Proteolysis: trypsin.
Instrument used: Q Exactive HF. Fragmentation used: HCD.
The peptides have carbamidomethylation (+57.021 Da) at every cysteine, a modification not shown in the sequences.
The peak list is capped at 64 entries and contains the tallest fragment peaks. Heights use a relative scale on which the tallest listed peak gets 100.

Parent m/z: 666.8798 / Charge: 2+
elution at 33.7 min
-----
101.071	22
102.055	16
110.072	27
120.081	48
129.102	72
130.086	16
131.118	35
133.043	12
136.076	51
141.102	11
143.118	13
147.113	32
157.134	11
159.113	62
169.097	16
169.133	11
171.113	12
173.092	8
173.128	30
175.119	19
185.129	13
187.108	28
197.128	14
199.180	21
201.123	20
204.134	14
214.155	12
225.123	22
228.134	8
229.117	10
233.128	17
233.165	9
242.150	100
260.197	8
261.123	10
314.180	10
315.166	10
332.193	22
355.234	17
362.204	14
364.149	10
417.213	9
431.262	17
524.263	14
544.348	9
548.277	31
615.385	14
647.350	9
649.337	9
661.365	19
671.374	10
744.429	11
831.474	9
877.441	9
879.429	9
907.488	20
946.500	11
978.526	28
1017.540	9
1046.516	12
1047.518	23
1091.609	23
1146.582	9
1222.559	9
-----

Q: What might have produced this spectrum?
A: {"IQIAYEALVQGK": "very high"}

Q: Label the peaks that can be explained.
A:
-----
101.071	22 Q immonium
102.055	16 E immonium
110.072	27 ?
120.081	48 ?
129.102	72 y1-H2O
130.086	16 y1-NH3
131.118	35 ?
133.043	12 ?
136.076	51 Y immonium
141.102	11 ?
143.118	13 ?
147.113	32 y1
157.134	11 ?
159.113	62 ?
169.097	16 ?
169.133	11 ?
171.113	12 ?
173.092	8 ?
173.128	30 ?
175.119	19 ?
185.129	13 ?
187.108	28 y2-NH3
197.128	14 ?
199.180	21 ?
201.123	20 ?
204.134	14 y2
214.155	12 a2
225.123	22 b2-NH3
228.134	8 ?
229.117	10 ?
233.128	17 ?
233.165	9 ?
242.150	100 b2
260.197	8 ?
261.123	10 ?
314.180	10 y3-H2O
315.166	10 y3-NH3
332.193	22 y3
355.234	17 b3
362.204	14 ?
364.149	10 internal AYE
417.213	9 ?
431.262	17 y4
524.263	14 ?
544.348	9 y5
548.277	31 ?
615.385	14 y6
647.350	9 ?
649.337	9 ?
661.365	19 ?
671.374	10 ?
744.429	11 y7
831.474	9 ?
877.441	9 ?
879.429	9 ?
907.488	20 y8
946.500	11 ?
978.526	28 y9
1017.540	9 ?
1046.516	12 ?
1047.518	23 ?
1091.609	23 y10
1146.582	9 ?
1222.559	9 ?
-----